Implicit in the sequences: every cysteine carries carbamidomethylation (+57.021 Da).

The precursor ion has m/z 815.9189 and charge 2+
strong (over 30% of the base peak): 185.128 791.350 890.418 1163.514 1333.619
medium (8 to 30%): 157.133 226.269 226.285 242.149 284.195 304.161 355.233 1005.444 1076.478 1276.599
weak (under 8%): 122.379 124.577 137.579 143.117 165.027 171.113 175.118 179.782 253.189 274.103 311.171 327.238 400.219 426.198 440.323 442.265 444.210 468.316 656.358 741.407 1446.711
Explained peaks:
ion	m/z
y1 +R	175.118
y2 +E	304.161
y7	791.350
y8 +V	890.418
y9 +D	1005.444
y10 +A	1076.478
y11 +S	1163.514
y12 +L	1276.599
y13 +G	1333.619
y14 +I	1446.711
b2 +IA	185.128
b4 +IG	355.233
b5 +L	468.316
b8 +SAD	741.407
a2	157.133
a4	327.238
a5	440.323
int. IG-CO	143.117
int. IG	171.113
int. AIG	242.149
int. SAD	274.103
int. IGL	284.195
Sequence: IAIGLSADVPSTSDER
Estimated probability: 0.99
Alternatives: none close
Formula: C68H115N19O27 | Monoisotopic mass: 1629.8210 Da | Mass error: +1.4 ppm | Cleavages seen: 10 of 15 | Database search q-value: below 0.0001 | From protein: Mg-protoporphyrin IX chelatase (CHLRE_05g242000v5, A8I531) | Protein's organism: Chlamydomonas reinhardtii | Measured neutral mass: 1629.823 Da | Order not fixed by the main ion series: I1-A2, P10-D14

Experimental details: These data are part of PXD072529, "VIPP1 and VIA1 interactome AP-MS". Species listed for the study: Synechocystis sp. PCC 6803 and Chlamydomonas reinhardtii. Proteins were cut into peptides with trypsin. Fragmented using HCD.